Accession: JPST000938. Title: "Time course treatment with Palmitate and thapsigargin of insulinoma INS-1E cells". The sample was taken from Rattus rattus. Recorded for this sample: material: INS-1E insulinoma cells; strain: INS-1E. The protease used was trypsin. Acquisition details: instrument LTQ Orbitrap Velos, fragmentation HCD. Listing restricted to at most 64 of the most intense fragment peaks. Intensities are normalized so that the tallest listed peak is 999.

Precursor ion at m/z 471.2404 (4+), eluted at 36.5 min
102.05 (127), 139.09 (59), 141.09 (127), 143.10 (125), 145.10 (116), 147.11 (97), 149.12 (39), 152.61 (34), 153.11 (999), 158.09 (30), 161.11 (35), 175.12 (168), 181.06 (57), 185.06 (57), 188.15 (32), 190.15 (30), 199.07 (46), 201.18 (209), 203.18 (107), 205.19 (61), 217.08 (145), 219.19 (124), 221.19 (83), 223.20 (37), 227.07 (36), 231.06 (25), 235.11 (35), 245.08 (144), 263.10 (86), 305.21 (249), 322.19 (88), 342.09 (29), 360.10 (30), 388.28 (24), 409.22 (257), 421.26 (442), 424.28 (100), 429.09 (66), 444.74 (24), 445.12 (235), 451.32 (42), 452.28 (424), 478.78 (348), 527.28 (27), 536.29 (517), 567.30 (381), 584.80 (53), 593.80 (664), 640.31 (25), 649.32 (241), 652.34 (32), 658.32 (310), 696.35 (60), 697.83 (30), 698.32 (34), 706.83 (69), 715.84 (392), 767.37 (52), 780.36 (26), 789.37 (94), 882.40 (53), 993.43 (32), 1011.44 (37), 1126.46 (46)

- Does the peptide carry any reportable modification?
  Yes. Modification list: an iTRAQ 8-plex tag on the N-terminus and an iTRAQ 8-plex tag on K7.

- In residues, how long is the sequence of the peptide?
  10 residues long.

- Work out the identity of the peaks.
  175.12: y1 +R
322.19: y2 +F
409.22: y3 +S
421.26: y4^2+ +K(itraq8)
478.78: y5^2+ +D
536.29: y6^2+ +D
593.80: y7^2+ +D
658.32: y8^2+ +E
715.84: y9^2+ +D
452.28: b1 +(itraq8)-F
567.30: b2 +D
696.35: b3 +E
158.09: y1-17
527.28: y6-18^2+
584.80: y7-18^2+
649.32: y8-18^2+
706.83: y9-18^2+
424.28: a1
217.08: internal DE-28
227.07: internal DE-18
231.06: internal DD
235.11: internal SF
245.08: internal DE
342.09: internal DED-18
360.10: internal DED
102.05: immonium E
305.21: cleaved tag

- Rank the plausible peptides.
  (itraq8)-FDEDDDK(itraq8)SFR (confidence 99%)

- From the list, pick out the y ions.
  y1, y2, y3, y4, y5, y6, y7, y8 and y9.

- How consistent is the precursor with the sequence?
  m/z (calc) = 471.2414; error = -2.2 ppm.